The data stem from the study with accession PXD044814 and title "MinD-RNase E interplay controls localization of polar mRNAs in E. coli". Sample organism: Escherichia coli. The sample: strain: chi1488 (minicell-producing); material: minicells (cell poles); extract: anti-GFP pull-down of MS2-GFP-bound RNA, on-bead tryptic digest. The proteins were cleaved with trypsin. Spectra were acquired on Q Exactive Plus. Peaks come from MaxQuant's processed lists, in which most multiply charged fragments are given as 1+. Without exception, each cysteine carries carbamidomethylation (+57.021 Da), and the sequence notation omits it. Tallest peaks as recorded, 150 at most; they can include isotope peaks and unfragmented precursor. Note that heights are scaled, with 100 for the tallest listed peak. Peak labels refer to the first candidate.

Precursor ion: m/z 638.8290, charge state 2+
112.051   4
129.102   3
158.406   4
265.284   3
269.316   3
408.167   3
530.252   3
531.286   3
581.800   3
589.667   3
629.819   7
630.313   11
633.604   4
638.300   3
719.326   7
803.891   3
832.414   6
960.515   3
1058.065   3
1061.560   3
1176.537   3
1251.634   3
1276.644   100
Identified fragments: 531.286 = y(9)++; 581.800 = y(10)++; 629.819 = precursor-H2O++; 630.313 = precursor-NH3++; 719.326 = y(6)+; 832.414 = y(7)+; 960.515 = y(8)+; 1061.560 = y(9)+; 1276.644 = precursor+
Best hit: NTTKLDESVNR
Match probability: 0.99
Modified residues: none | Molecular formula: C51H89N17O21 | Precursor error: +1.2 ppm | Backbone bonds with an ion: 5 of 10 | Measured neutral mass: 1275.643 Da | Residues whose order the peaks leave open: D6-R11